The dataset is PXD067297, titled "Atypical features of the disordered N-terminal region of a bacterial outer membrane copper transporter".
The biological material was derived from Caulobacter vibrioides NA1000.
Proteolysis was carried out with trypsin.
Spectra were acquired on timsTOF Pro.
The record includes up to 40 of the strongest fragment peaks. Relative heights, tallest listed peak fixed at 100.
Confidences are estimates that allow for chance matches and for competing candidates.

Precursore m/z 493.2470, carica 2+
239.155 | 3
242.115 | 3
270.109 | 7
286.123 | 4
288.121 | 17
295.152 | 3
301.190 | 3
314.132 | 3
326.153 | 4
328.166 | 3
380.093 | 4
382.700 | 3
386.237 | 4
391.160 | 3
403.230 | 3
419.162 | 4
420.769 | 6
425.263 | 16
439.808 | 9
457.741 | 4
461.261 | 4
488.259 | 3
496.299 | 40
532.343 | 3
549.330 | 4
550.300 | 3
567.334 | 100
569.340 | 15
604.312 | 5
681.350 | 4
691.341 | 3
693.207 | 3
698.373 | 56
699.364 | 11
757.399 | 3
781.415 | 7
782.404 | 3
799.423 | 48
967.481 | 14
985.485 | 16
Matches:
1) DATMAALHR - 0.99
Modified residues: none; Calculated monoisotopic mass: 984.4811 Da; Precursor mass error: -1.7 ppm; Share of listed intensity explained: 72%; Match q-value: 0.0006; Measured neutral mass: 984.479 Da; Order not fixed by the main ion series: D1-A2, L7-R9
Fragment ions:
270.11 b3-H2O
288.12 b3
295.15 y2-NH3
419.16 b4
425.26 y3
496.30 y4
550.30 y5-NH3
567.33 y5
681.35 y6-NH3
698.37 y6
781.42 y7-H2O
782.40 y7-NH3
799.42 y7
985.49 prec